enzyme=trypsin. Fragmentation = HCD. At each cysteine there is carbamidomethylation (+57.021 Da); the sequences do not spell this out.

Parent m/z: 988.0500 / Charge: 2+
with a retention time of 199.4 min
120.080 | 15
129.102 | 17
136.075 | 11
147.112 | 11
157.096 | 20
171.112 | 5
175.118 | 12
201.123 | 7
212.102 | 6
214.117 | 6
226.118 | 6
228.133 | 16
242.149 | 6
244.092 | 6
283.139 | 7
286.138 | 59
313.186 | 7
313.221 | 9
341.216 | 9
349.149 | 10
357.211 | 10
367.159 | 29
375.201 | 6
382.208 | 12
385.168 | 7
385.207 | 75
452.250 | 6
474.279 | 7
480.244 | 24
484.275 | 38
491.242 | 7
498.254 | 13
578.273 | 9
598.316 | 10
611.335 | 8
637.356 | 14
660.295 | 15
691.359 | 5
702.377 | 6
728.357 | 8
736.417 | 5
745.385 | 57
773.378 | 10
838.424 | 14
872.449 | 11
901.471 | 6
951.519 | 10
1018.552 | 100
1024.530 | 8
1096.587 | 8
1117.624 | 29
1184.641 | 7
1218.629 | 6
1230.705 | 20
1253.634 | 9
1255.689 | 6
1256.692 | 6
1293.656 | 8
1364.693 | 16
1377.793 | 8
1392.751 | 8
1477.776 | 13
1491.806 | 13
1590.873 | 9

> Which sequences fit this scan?
1) (+43.01)-IEVVNFLVPNAVYDIVK (90%)

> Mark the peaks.
147.11  y_1
637.36  y_5
736.42  y_6
1018.55  y_9
1117.62  y_10
1230.71  y_11
1491.81  y_13
1590.87  y_14
157.10  b_1
286.14  b_2
385.21  b_3
484.28  b_4
598.32  b_5
745.39  b_6
452.25  y_8-H2O^2+
728.36  b_6-NH3
129.10  a_1
357.21  a_3
171.11  internal AV
212.10  internal PN
214.12  internal VN
283.14  internal PNA
313.19  internal VVN
375.20  internal NFL
382.21  internal VPNA
660.30  internal PNAVYD
120.08  F immonium
136.08  Y immonium